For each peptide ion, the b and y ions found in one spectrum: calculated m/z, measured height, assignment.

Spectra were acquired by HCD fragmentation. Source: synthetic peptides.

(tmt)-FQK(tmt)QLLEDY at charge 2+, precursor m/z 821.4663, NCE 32
• m=730.93 h=100 (b8 2+)
• m=552.35 h=65 (b5 2+)
• m=608.89 h=53 (b6 2+)
• m=673.42 h=51 (b7 2+)
• m=495.81 h=42 (b4 2+)
• m=377.24 h=9 (b1)
• m=505.30 h=7 (b2)
• m=990.61 h=4 (b4)
• m=1137.64 h=4 (y7)
• m=1265.69 h=4 (y8)
• m=182.08 h=3 (y1)
• m=297.11 h=3 (y2)
• m=862.56 h=3 (b3)
• m=1103.70 h=3 (b5)
• m=1216.78 h=2 (b6)

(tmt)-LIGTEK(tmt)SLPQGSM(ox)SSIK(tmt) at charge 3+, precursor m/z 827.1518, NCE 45
• m=343.25 h=100 (b1)
• m=376.28 h=84 (y1)
• m=594.37 h=44 (b7 2+)
• m=456.34 h=39 (b2)
• m=576.39 h=39 (y3)
• m=743.45 h=29 (b5)
• m=663.42 h=28 (y4)
• m=489.36 h=27 (y2)
• m=550.86 h=25 (b6 2+)
• m=513.36 h=20 (b3)
• m=650.92 h=20 (b8 2+)
• m=614.41 h=16 (b4)
• m=1100.71 h=13 (b6)
• m=1187.74 h=10 (b7)
• m=699.44 h=5 (b9 2+)
• m=763.47 h=5 (b10 2+)
• m=791.98 h=5 (b11 2+)
• m=1300.82 h=5 (b8)
• m=835.50 h=4 (b12 2+)
• m=954.51 h=2 (y7)
• m=1179.62 h=1 (y9)

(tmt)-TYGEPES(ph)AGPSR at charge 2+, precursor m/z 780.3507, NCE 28
• m=680.35 h=100 (b4)
• m=487.26 h=56 (y5)
• m=331.22 h=29 (b1)
• m=416.23 h=22 (y4)
• m=494.28 h=21 (b2)
• m=175.12 h=18 (y1)
• m=880.36 h=17 (y8)
• m=906.44 h=17 (b6)
• m=359.20 h=15 (y3)
• m=551.30 h=10 (b3)
• m=654.26 h=8 (y6)
• m=1201.50 h=5 (b9)

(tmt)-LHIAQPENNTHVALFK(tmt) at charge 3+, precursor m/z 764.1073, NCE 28
• m=707.47 h=100 (y4)
• m=742.89 h=60 (b11 2+)
• m=792.43 h=53 (b12 2+)
• m=806.53 h=37 (y5)
• m=523.34 h=32 (y2)
• m=827.95 h=30 (b13 2+)
• m=749.91 h=25 (y11 2+)
• m=636.43 h=24 (y3)
• m=884.49 h=19 (b14 2+)
• m=376.28 h=18 (y1)
• m=674.36 h=18 (b10 2+)
• m=472.30 h=17 (y6 2+)
• m=343.25 h=16 (b1)
• m=943.59 h=13 (y6)
• m=480.31 h=11 (b2)
• m=974.53 h=11 (y15 2+)
• m=593.40 h=10 (b3)
• m=623.84 h=10 (b9 2+)
• m=664.43 h=10 (b4)
• m=849.46 h=8 (y13 2+)
• m=1018.59 h=7 (b7)
• m=396.75 h=6 (b5 2+)
• m=636.87 h=6 (y9 2+)
• m=509.80 h=5 (b7 2+)